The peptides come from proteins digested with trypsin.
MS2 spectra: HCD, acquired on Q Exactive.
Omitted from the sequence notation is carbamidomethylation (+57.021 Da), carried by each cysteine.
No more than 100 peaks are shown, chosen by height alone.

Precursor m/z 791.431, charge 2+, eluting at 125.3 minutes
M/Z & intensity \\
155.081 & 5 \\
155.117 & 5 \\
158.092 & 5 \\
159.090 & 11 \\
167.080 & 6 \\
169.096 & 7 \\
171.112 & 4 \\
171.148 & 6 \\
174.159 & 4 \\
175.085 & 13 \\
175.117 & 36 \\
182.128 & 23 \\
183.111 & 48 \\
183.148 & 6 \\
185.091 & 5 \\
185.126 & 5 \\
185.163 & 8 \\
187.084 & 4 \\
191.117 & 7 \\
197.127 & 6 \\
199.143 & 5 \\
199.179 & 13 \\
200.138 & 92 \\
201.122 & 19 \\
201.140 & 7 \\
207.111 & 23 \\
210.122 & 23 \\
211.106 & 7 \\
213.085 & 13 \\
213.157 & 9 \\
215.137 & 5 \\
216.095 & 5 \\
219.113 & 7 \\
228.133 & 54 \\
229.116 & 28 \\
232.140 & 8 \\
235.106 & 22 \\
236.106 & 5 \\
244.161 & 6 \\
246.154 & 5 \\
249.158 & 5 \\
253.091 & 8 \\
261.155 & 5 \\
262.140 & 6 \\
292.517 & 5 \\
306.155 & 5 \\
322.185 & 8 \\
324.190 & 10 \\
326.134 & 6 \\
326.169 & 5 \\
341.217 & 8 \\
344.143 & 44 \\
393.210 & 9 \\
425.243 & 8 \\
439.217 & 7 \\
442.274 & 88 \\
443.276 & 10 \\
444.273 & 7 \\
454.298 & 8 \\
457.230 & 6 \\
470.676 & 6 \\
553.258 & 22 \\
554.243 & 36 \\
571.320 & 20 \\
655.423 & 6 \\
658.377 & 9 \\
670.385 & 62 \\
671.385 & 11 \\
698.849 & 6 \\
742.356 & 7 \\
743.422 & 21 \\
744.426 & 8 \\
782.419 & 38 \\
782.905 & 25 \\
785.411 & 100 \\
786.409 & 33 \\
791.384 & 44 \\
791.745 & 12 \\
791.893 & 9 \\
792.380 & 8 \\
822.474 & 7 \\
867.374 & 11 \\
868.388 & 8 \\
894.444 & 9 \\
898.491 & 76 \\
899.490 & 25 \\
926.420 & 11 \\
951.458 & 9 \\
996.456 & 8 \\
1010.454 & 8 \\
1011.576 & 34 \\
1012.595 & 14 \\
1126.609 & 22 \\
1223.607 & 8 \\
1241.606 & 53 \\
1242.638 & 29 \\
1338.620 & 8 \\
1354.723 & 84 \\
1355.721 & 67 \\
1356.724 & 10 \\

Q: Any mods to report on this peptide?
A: Nope.

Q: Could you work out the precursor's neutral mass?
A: Multiplying (m/z − 1.00728) by 2 gives a neutral mass of 1580.847 Da.

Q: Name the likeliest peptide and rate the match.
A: QVLDDLIDVEPLGR
Est. probability: 0.99
Runners-up: -

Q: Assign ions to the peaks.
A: y1-17 = 158.092 | internal LG = 171.112 | y1 = 175.117 | internal VL-28 = 185.163 | a2 = 200.138 | internal LD-28 = 201.122 | a2 13C = 201.140 | b2-18 = 210.122 | b2-17 = 211.106 | internal VL = 213.157 | b2 = 228.133 | internal LD = 229.116 | y2 = 232.140 | b3-17 = 324.190 | internal VEP = 326.169 | b3 = 341.217 | internal LDD = 344.143 | y7^2 = 393.210 | y4-17 = 425.243 | b4-17 = 439.217 | y4 = 442.274 | y4 13C = 443.276 | internal LDDL = 457.230 | b5-18 = 553.258 | b5-17 = 554.243 | y5 = 571.320 | y6 = 670.385 | y6 13C = 671.385 | p-18^2 = 782.419 | p-17^2 = 782.905 | y7 = 785.411 | y7 13C = 786.409 | b8-18 = 894.444 | y8 = 898.491 | y8 13C = 899.490 | y9 = 1011.576 | y10 = 1126.609 | y11-18 = 1223.607 | y12 = 1354.723 | y12 13C = 1355.721 | y12 13C2 = 1356.724

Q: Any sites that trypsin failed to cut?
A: Zero missed sites.

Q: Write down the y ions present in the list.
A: y1, y2, y4, y5, y6, y7, y8, y9, y10 and y12.

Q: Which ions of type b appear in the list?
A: b2 and b3.